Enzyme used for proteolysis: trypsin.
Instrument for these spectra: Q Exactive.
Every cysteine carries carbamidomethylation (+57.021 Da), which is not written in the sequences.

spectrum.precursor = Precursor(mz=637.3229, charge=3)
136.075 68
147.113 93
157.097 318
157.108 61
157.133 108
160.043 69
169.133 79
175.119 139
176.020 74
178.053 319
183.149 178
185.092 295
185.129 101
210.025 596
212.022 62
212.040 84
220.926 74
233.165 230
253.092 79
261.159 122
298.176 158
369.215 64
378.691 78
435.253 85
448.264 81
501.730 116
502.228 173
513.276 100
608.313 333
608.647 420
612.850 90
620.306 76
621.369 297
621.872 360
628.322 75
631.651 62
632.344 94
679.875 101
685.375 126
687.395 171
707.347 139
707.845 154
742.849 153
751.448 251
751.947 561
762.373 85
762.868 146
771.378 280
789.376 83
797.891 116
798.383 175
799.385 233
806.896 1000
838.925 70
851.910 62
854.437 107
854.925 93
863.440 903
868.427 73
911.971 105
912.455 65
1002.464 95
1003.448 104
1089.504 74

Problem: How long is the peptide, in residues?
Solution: The peptide has 16 residues.

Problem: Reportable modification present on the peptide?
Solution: Negative.

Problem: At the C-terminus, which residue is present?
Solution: Residue: lysine (K).

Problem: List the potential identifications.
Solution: SPLAQMEEERREHVAK
Reliability: 99%

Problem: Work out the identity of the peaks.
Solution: 806.896: y13²⁺ | 863.440: y14²⁺ | 608.647: y15³⁺ isotope | 608.313: y15³⁺ | 157.097: a2 | 185.092: b2 | 771.378: y12²⁺ | 798.383: y13-NH3²⁺ | 298.176: b3 | 707.845: y11²⁺ isotope | 762.868: y12-NH3²⁺ | 707.347: y11²⁺ | 797.891: y13-H2O²⁺ | 854.437: y14-H2O²⁺ | 911.971: y15²⁺ | 854.925: y14-NH3²⁺ | 147.113: y1 | 762.373: y12-H2O²⁺ | 448.264: y7²⁺ | 369.215: b4 | 631.651: precursor-NH3³⁺